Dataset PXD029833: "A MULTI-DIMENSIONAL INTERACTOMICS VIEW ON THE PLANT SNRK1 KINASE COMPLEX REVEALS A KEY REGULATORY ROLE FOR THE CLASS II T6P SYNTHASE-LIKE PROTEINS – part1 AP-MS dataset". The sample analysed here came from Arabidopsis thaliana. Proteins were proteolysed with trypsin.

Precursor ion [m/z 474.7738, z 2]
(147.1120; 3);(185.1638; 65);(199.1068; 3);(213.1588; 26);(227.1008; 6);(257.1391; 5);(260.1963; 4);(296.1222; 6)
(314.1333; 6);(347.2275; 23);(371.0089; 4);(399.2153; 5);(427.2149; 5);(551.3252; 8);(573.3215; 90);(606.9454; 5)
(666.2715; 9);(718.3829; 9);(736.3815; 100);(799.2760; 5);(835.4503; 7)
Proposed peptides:
* LVYPESLK (confident, 99%)
Modified residues: none
Chemical formula: C45H73N9O13
Monoisotopic mass: 947.5328 Da
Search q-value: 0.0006
Order not shown by the fragments: P4-E5
Identified fragments:
147.11	y1
185.16	a2
199.11	internal-PE-CO
213.16	b2
227.10	internal-PE
260.20	y2
296.12	internal-PES-H2O
314.13	internal-PES
347.23	y3
427.21	internal-PESL
573.32	y5
736.38	y6
835.45	y7